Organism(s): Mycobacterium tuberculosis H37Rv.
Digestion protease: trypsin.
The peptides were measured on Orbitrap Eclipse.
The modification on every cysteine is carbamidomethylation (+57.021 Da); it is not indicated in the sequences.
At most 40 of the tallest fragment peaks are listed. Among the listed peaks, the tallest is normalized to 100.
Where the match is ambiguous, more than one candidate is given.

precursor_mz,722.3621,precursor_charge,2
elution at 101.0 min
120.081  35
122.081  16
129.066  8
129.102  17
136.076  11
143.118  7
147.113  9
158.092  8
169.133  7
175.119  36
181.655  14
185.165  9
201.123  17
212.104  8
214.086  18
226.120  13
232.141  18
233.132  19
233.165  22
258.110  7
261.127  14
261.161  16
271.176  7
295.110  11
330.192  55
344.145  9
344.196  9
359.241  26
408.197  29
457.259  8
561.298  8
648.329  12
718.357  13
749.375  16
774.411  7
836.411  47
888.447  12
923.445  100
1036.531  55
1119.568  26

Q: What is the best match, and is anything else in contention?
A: LFM[Oxidation]LSSTSSDALR
Confidence: 0.99
Other contenders: none found

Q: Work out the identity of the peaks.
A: imm F = 120.081; y1-NH3 = 158.092; y1 = 175.119; LS internal = 201.123; M[Oxidation]L-CO internal = 233.132; a2 = 233.165; M[Oxidation]L internal = 261.127; b2 = 261.161; y2-NH3 = 271.176; FM[Oxidation] internal = 295.110; b3-CH4SO = 344.196; y3 = 359.241; b3 = 408.197; y5 = 561.298; y6 = 648.329; y7 = 749.375; y8 = 836.411; y9 = 923.445; y10 = 1036.531; y11-CH4SO = 1119.568

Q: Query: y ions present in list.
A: y1, y3, y5, y6, y7, y8, y9 and y10.

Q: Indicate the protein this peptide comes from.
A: Probable multifunctional mycocerosic acid synthase membrane-associated Mas (mas, I6Y231), residues 449 to 461.